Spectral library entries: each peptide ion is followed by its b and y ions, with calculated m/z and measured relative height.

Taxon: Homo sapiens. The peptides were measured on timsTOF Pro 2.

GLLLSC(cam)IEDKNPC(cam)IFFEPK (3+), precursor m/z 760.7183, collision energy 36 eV
244.166 89 y2
284.197 50 b3
397.281 19 b4
470.733 80 y7++
519.260 100 y8++
520.277 67 y4
640.329 10 y10++
644.344 29 b6
667.345 30 y5
670.848 39 b12++
697.842 10 y11++
762.364 10 y12++
780.429 84 y6
807.405 23 b14++
898.921 11 y14++
940.460 10 y7
942.437 50 y15++
998.979 37 y16++
1001.497 22 b9
1037.512 43 y8
1055.521 33 y17++
1151.555 42 y9
1243.635 11 b11
1279.650 23 y10
1394.677 24 y11
1523.720 10 y12

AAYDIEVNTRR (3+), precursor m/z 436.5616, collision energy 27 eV
323.193 38 y5++
331.220 6 y2
432.268 20 y3
444.257 65 y7++
501.770 100 y8++
546.311 39 y4
583.302 34 y9++
618.820 25 y10++
645.379 12 y5
774.422 6 y6
1002.533 6 y8

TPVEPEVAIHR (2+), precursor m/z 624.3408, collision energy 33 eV
298.176 68 b3
312.178 24 y2
425.262 28 y3
427.219 84 b4
496.299 46 y4
524.271 12 b5
595.367 83 y5
821.463 46 y7
936.504 26 b9
950.505 100 y8
1049.574 52 y9

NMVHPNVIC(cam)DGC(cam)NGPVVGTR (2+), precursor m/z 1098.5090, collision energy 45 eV
246.091 18 b2
345.159 39 b3
482.218 100 b4
905.466 45 b8
1016.494 42 y10
1180.524 21 b10
1291.552 21 y12
1404.636 35 y13

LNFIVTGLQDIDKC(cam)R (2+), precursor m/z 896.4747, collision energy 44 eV
228.134 74 b2
375.203 100 b3
463.245 32 y3
488.287 28 b4
578.271 27 y4
806.383 15 y6
858.508 15 b8
934.441 15 y7
1047.525 49 y8
1104.547 34 y9
1205.594 51 y10
1304.663 72 y11
1564.815 62 y13

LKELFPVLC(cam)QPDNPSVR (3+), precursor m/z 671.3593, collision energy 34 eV
274.187 12 y2
361.219 35 y3
371.229 46 b3
392.701 45 y7++
458.272 86 y4
536.746 32 y9++
550.812 37 b9++
572.315 40 y5
631.381 35 b5
687.342 31 y6
691.348 21 y12++
728.434 55 b6
764.882 25 y13++
784.395 100 y7
821.424 23 y14++
827.503 10 b7
912.453 9 y8
940.587 49 b8
1072.484 10 y9
1185.568 19 y10